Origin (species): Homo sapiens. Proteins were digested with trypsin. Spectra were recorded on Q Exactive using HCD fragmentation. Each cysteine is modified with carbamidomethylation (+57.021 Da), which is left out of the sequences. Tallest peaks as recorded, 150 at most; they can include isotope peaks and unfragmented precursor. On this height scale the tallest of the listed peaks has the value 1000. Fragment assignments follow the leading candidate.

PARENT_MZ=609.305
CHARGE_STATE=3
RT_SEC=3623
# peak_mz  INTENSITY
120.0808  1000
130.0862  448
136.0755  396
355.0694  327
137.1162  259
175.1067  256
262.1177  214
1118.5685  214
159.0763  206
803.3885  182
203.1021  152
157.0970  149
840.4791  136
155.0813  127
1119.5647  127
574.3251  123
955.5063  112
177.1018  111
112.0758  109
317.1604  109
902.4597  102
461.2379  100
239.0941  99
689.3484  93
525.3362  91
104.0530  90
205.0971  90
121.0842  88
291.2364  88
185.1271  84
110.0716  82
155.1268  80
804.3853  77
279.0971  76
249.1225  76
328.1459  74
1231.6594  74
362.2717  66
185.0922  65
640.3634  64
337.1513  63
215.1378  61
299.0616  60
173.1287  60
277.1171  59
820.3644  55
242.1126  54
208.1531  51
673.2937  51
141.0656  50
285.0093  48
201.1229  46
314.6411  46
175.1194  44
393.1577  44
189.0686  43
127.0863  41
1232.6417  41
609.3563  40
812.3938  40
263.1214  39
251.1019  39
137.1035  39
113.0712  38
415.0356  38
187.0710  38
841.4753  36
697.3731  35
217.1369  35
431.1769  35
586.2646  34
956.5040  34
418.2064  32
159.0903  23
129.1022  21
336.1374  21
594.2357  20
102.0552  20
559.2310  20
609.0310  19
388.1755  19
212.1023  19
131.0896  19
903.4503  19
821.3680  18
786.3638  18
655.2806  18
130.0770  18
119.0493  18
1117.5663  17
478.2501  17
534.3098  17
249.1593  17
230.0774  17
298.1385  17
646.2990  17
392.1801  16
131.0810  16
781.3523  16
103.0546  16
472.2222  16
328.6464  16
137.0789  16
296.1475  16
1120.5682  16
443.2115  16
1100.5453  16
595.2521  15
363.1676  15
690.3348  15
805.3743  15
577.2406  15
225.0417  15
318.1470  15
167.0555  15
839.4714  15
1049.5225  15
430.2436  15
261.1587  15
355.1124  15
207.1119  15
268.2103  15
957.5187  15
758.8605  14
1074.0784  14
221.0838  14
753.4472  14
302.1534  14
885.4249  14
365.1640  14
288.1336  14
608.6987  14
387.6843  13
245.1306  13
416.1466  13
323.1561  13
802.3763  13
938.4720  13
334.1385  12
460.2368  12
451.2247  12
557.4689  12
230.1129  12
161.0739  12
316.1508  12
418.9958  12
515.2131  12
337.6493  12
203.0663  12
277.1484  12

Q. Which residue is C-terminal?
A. Lysine, written K.

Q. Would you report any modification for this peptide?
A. Yes, it has a heavy SILAC label on K15 and a heavy SILAC label on K16.

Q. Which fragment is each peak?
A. immonium M 104.0530 | immonium F 120.0808 | immonium F M+1 121.0842 | TG-CO internal 131.0810 | immonium Y 136.0755 | immonium Y M+1 137.0789 | y1-H2O 137.1162 | TG-H2O internal 141.0656 | y1 155.1268 | TG internal 159.0763 | GM-CO internal 161.0739 | y3-NH3++ 173.1287 | a2 175.1067 | GF-CO internal 177.1018 | b2-H2O 185.0922 | GM internal 189.0686 | SL internal 201.1229 | DS internal 203.0663 | b2 203.1021 | GF internal 205.0971 | AK[Label:13C(6)15N(2)] internal 208.1531 | MI-CO internal 217.1369 | b3-H2O 242.1126 | MI internal 245.1306 | YD-CO internal 251.1019 | GFG internal 262.1177 | GFG internal M+1 263.1214 | YD internal 279.0971 | y2 291.2364 | DSL-H2O internal 298.1385 | GMI internal 302.1534 | DSL internal 316.1508 | FGM internal 336.1374 | y3 362.2717 | TGFG internal 363.1676 | IYD internal 392.1801 | GFGM internal 393.1577 | DSLD internal 431.1769 | y8++ 478.2501 | y4 525.3362 | b6-H2O 577.2406 | b6 595.2521 | y5 640.3634 | b7-H2O 690.3348 | y6 753.4472 | y7 840.4791 | y7 M+1 841.4753 | y8-NH3 938.4720 | y8 955.5063 | y8 M+1 956.5040 | y9-H2O 1100.5453 | y9 1118.5685 | y9 M+1 1119.5647 | y9 M+2 1120.5682 | y10 1231.6594

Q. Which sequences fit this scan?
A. TTGFGMIYDSLDYAK[Label:13C(6)15N(2)]K[Label:13C(6)15N(2)] (99%)

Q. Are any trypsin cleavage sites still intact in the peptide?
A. There are none.